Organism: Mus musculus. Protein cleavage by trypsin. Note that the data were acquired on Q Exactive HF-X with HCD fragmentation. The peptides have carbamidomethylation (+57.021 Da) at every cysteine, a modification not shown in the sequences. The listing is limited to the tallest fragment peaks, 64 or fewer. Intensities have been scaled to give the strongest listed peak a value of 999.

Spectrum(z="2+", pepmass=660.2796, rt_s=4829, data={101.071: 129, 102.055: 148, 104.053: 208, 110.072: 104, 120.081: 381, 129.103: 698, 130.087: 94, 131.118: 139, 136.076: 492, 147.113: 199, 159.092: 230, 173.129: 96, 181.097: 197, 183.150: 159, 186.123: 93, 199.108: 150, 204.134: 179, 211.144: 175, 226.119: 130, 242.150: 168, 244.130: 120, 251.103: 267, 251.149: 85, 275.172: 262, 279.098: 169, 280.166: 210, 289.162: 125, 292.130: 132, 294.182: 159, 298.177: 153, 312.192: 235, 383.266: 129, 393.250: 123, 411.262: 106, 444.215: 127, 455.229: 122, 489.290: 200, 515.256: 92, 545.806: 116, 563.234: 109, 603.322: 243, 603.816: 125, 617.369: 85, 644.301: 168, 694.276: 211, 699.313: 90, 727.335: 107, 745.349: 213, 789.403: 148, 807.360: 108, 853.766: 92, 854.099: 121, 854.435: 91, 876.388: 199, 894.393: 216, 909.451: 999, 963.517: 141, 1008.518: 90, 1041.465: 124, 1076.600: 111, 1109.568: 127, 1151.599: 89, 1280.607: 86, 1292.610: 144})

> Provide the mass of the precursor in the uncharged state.
1318.545 Da, found by subtracting 1.00728 from the m/z and multiplying the difference by 2.

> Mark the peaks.
mz,ion
289.162,y2
563.234,y4
694.276,y5
807.360,y6
894.393,y7
1041.465,y8
279.098,b2
876.388,y7-H2O
251.103,a2
104.053,imm(M)
120.081,imm(F)
136.076,imm(Y)

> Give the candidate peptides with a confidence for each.
DYFSLMNCNR - firm

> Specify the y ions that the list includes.
y2, y4, y5, y6, y7 and y8.

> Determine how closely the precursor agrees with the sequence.
The calculated value is m/z 660.2790, and the resulting error is +0.9 ppm.